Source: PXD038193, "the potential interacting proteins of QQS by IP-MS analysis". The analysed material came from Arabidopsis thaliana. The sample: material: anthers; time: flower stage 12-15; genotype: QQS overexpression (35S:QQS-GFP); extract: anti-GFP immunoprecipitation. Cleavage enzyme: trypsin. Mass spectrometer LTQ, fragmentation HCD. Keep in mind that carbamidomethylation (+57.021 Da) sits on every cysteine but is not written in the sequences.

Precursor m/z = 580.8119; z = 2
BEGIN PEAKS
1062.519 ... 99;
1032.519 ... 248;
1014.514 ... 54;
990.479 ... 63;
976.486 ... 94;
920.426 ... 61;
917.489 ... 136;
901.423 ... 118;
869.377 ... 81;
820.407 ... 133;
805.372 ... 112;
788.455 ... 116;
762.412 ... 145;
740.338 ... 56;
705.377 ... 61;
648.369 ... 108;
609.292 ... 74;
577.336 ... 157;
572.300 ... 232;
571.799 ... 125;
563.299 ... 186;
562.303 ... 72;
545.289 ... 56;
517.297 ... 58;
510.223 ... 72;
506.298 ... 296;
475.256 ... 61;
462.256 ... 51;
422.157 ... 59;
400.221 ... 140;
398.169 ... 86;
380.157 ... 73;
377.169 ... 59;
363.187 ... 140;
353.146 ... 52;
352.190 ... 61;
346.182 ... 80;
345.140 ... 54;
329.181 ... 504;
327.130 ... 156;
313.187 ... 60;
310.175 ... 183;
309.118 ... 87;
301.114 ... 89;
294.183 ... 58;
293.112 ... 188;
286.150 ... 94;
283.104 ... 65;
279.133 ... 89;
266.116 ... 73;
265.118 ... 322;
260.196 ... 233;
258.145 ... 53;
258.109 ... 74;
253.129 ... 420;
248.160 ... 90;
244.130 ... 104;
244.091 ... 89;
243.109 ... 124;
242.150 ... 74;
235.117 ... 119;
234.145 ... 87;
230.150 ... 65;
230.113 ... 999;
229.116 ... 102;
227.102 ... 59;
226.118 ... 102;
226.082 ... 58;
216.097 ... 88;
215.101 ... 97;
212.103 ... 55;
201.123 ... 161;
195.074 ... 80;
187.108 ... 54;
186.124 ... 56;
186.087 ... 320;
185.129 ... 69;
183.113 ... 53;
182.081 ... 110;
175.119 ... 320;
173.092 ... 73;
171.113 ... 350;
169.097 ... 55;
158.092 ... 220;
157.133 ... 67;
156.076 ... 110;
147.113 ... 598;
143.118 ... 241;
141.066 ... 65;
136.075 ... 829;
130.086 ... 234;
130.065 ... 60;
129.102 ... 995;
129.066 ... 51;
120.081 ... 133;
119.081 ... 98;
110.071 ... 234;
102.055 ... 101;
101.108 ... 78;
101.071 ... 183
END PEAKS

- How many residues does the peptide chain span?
  Peptide length = 10 residues.

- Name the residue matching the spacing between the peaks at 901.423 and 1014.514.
  Peak-to-peak difference 113.091; matches leucine or isoleucine (L/I), residue mass 113.084.

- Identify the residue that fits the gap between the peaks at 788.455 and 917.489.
  That is a gap of 129.034, so it matches glutamate (E) (residue mass 129.043).

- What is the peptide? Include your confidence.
  KDEGTIQELK, 0.99

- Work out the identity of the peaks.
  y1 (147.11), y2 (260.20), y4 (517.30), y7 (788.46), y8 (917.49), y9 (1032.52), b2 (244.13), b8 (901.42), b9 (1014.51), y1-H2O (129.10), y1-NH3 (130.09), b2-H2O (226.12), b2-NH3 (227.10), a1 (101.11), precursor-NH3²⁺ (572.30), imm Q (101.07), imm E (102.06)

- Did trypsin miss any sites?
  Missed cleavage count: 1; located after K1.

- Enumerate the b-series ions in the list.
  b2, b8 and b9.

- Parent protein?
  Signal recognition particle subunit SRP68 (At5g61970, A0A654GEA1), residues 477 to 486 (shared; other genes: 1).

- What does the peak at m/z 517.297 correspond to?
  That peak, m/z 517.297, is y4: the last 4 residues (QELK), charge 1+.